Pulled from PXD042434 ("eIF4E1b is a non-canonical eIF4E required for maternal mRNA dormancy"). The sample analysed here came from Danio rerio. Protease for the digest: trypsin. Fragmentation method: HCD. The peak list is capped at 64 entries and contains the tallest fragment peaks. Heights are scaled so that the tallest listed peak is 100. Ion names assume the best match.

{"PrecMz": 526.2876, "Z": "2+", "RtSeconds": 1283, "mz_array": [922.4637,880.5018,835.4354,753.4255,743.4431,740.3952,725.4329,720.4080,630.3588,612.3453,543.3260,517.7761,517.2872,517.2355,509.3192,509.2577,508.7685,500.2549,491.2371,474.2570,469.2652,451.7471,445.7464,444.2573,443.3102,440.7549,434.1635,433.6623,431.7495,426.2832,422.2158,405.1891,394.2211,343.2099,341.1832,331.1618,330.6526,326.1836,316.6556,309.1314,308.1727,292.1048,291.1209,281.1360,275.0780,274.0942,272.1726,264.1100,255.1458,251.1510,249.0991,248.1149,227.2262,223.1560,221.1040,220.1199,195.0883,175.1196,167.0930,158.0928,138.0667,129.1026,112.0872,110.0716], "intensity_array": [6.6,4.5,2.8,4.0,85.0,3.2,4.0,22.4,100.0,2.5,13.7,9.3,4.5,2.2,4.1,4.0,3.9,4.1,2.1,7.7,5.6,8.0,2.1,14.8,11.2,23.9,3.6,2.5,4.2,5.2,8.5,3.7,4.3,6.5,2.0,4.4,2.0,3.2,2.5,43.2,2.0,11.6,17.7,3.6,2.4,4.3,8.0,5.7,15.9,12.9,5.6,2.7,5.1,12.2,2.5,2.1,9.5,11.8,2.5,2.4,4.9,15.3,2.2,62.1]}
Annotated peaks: 175.1196 -> y1+ +R, 272.1726 -> y2+ +P, 343.2099 -> y3+ +A, 444.2573 -> y4+ +T, 543.3260 -> y5+ +V, 630.3588 -> y6+ +S, 743.4431 -> y7+ +L, 880.5018 -> y8+ +H, 440.7549 -> y8++, 469.2652 -> y9++ +G, 309.1314 -> b3+ +NGH, 422.2158 -> b4+ +L, 158.0928 -> y1-NH3+, 255.1458 -> y2-NH3+, 326.1836 -> y3-NH3+, 612.3453 -> y6-H2O+, 725.4329 -> y7-H2O+, 431.7495 -> y8-H2O++, 291.1209 -> b3-H2O+, 292.1048 -> b3-NH3+, 405.1891 -> b4-NH3+, 491.2371 -> b5-H2O+, 281.1360 -> a3+, 394.2211 -> a4+, 517.2872 -> p-H2O++, 517.7761 -> p-NH3++, 167.0930 -> int(GH-CO), 195.0883 -> int(GH), 223.1560 -> int(HL-CO), 251.1510 -> int(HL), 308.1727 -> int(GHL), 110.0716 -> immonium H, 112.0872 -> immonium R-NH3
First choice: NGHLSVTAPR
Reliability: very high
Chemical formula: C44H74N16O14; Mass error: +3.4 ppm; Share of listed intensity explained: 77%; Bonds covered: 9 of 9; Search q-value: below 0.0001; From protein: Unconventional myosin-Ic (myo1cb, A0A286Y9H2); Protein positions: 1056-1065; Species: Danio rerio; Stretches of unproven order: none
Likely also present: KSDPVVSYR, 2+, precursor 525.78. Ions: 331.1618 -> b3+, 720.4080 -> y6+, 835.4354 -> y7+, 922.4637 -> y8+